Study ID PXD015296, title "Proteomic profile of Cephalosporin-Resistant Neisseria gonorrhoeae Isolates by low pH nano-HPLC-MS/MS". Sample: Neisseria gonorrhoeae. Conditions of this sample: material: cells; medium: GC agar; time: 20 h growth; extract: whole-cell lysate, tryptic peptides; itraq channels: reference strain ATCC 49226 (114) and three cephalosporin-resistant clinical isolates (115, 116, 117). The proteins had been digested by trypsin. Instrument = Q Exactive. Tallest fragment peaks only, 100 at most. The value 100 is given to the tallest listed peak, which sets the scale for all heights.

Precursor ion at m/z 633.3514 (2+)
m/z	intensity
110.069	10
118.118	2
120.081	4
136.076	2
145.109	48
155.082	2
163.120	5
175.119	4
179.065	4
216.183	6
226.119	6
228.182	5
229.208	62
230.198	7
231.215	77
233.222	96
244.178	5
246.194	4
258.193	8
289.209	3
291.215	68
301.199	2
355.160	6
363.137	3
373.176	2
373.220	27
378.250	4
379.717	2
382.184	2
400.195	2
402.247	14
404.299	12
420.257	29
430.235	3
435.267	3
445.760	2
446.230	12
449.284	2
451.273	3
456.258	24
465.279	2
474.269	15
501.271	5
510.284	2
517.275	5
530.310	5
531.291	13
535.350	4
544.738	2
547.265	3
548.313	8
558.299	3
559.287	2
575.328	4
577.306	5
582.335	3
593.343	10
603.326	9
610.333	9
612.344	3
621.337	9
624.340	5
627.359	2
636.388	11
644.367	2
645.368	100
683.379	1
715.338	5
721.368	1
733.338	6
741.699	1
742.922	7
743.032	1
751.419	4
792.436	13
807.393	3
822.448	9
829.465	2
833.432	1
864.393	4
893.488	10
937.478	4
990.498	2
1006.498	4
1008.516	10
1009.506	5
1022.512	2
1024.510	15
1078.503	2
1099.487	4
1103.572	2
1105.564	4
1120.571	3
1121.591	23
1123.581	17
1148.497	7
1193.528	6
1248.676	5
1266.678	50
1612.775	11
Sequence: (itraq4)-LDTFPQEK(itraq4)
Confidence: 0.99
Other possibilities: none found
Bond coverage: 7 of 7
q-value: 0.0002
Protein match: Quinone-dependent D-lactate dehydrogenase (dld, A0AAX2TN77)
Position in protein: 261-268
Precursor neutral mass: 1264.688 Da
Residues whose order the peaks leave open: none
Identified fragments: F immonium 120.081; cleaved tag 145.109; a1 230.198; b1 258.193; y1 291.215; internal-PQE 355.160; b2 373.220; y2-H2O 402.247; y2 420.257; b3-H2O 456.258; b3 474.269; y3-H2O 530.310; y3-NH3 531.291; y3 548.313; a4 593.343; b4-H2O 603.326; b4 621.337; y4-H2O 627.359; y4 645.368; y5 792.436; y6 893.488; y7-H2O 990.498; y7 1008.516
Likely interfering peptide: (itraq4)-VSDADTMLK(itraq4) [z=2] - y2 404.299; b4 517.275; y4 636.388; y6 822.448; b7 864.393; y7 937.478; y8 1024.510